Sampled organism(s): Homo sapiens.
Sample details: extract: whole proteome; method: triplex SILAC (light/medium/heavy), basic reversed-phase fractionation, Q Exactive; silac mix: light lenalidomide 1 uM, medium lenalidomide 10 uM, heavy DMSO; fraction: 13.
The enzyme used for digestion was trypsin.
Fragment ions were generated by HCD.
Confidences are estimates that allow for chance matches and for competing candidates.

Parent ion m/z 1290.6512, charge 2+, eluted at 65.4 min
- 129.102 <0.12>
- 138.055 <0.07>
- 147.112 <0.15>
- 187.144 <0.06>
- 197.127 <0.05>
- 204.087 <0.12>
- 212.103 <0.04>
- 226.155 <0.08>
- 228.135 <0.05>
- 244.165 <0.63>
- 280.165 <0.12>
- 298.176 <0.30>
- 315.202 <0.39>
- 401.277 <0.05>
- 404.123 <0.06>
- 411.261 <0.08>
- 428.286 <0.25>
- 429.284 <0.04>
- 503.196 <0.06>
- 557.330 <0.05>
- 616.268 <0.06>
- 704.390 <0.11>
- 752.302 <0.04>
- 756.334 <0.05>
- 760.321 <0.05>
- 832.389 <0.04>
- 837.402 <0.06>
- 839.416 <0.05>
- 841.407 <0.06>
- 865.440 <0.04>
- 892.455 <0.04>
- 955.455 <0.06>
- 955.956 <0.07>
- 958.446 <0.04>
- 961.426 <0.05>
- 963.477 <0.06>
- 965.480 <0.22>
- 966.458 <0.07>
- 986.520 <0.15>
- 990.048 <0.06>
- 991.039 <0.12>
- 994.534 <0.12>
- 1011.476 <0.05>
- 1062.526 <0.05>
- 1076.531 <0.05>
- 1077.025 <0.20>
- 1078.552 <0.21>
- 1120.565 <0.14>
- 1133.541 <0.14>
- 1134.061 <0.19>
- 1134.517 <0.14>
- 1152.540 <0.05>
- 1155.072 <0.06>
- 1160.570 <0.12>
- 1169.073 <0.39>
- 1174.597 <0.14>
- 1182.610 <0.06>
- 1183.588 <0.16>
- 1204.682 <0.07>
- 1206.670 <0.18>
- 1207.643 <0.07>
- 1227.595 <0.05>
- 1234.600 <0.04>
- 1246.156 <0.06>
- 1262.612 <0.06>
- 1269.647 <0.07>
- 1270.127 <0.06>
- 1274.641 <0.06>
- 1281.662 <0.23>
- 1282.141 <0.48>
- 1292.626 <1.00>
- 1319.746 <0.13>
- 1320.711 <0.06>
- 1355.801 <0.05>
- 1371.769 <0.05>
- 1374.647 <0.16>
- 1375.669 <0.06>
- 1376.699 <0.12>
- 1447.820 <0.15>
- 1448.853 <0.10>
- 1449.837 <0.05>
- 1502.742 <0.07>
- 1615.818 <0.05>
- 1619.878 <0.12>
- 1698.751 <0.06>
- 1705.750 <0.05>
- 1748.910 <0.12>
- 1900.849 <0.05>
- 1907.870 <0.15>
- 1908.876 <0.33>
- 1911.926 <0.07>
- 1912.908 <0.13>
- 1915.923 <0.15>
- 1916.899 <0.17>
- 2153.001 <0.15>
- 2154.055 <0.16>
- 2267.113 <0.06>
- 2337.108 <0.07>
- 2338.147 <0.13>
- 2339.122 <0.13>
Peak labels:
- 147.112: y1
- 244.165: y2
- 315.202: y3
- 428.286: y4
- 557.330: y5
- 704.390: y6
- 965.480: y8
- 1078.552: y9
- 1206.670: y10
- 1319.746: y11
- 1447.820: y12
- 1619.878: y14
- 1748.910: y15
- 1076.531: y18 2+
- 1183.588: y20 2+
- 832.389: b7
- 961.426: b8
- 1374.647: b12
- 1502.742: b13
- 1615.818: b14
- 2153.001: b18
- 1077.025: b18 2+
- 1133.541: b19 2+
- 2337.108: b20
- 1169.073: b20 2+
- 129.102: y1-H2O
- 226.155: y2-H2O
- 1174.597: y20-H2O 2+
- 197.127: b2-H2O
- 298.176: b3-H2O
- 411.261: b4-H2O
- 1160.570: b20-NH3 2+
- 187.144: a2
- 1281.662: precursor-H2O 2+
- 1282.141: precursor-NH3 2+
- 228.135: internal IN
- 404.123: internal NC(cam)E
Top candidate: LTTINC(cam)EEGDKLKLTC(cam)FELAPK
Confidence: very high, 99%
PTMs: carbamidomethylation on C6 and carbamidomethylation on C16; Chemical formula: C112H186N28O37S2; Calculated monoisotopic mass: 2579.2975 Da; Precursor mass error: -3.7 ppm; Protein: Gamma-interferon-inducible protein 16 (IFI16, Q16666); Organism: Homo sapiens